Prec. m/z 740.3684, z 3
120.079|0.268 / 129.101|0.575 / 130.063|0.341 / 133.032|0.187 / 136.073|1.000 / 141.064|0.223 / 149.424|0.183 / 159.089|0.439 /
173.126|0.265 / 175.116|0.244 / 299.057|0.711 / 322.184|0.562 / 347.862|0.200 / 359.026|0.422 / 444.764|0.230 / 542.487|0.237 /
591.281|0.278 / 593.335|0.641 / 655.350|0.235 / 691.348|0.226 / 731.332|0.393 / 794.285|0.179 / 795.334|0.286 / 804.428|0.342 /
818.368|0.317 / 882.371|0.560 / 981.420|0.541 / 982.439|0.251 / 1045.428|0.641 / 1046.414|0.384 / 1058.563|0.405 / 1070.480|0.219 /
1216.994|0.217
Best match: IQHLTPNIGTVYSGM(ox)GPDFR
Confidence in the match: probable, 90%
Theoretical neutral mass: 2218.0841 Da
Error: -0.3 ppm
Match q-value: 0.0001
Species: Arabidopsis thaliana
Measured neutral mass: 2218.083 Da
Fragment ions: imm. F = 120.079, imm. Y = 136.073, y1+ = 175.116, y2+ = 322.184, y5+ = 591.281, b5+ = 593.335, y7+ = 795.334, b7+ = 804.428, y8-CH4SO+ = 818.368, y8+ = 882.371, y9+ = 1045.428, b10-NH3+ = 1058.563

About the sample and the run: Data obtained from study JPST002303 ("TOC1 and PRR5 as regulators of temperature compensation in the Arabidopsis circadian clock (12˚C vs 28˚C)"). Material from Arabidopsis thaliana was analysed. The protein sample was treated with trypsin for digestion. MS instrument: Orbitrap Exploris 480 | fragmentation: HCD.